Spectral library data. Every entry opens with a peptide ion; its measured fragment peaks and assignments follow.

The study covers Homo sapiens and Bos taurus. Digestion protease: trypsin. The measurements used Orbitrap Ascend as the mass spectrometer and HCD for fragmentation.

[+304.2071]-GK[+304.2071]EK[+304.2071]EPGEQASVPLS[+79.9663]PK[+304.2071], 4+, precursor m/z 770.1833
167.080|10
174.151|12
175.118|16
183.148|16
230.168|31
274.689|23 y2++
280.163|12
305.212|18 whole tag
309.198|40 y3-H3PO4++
378.140|18 internal PLS[+79.9663]
388.284|16
404.279|10
414.265|43 y5-H3PO4++
451.316|36 y1+
463.254|52 y5++
495.642|25 b5+++
548.369|100 y2+
617.388|46 y3-H3PO4+
632.701|12 b9+++
656.380|14 b10+++
656.712|23 b10+++ M+1
676.060|11
679.385|48
685.387|64 b11+++
709.078|16
712.409|77
716.326|12
718.412|44 b12+++
721.148|52
721.401|97
730.470|11 y4-H3PO4+
737.409|30
737.665|14
742.958|14 b5++
743.748|11
745.633|31
745.892|55
746.146|30
747.211|10
748.985|10
750.829|11
751.019|36
751.219|20
827.523|54 y5-H3PO4+
885.021|12
899.494|17
899.738|20
906.493|13
909.491|51
925.500|17 y5+
941.516|11
942.213|21
948.546|12 b9++
984.060|15 b10++
999.059|11
999.555|17
1018.576|17 b11-H2O++
1019.071|23 b11-NH3++
1027.573|40 b11++
1063.117|21
1068.112|34 b12-H2O++
1077.117|48 b12++
1147.279|13
1329.784|12
Probability: 99%

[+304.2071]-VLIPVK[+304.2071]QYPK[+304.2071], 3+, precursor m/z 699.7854
175.116|9
230.167|14
305.212|9 whole tag
404.280|21 b1+
451.316|15 y1+
517.363|16 b2+
522.360|8
548.373|38 y2+
608.847|8
618.361|14
629.930|8 b6++
630.438|18 b3+
677.888|9
693.982|9 b7++
734.465|22 y7++
775.500|14 b8++
775.999|16 b8++ M+1
782.474|17 y8-NH3++
881.510|11
971.074|16
971.600|100
1242.647|43
1243.612|33
1244.707|30
1467.861|9
1787.083|15
Probability: 99%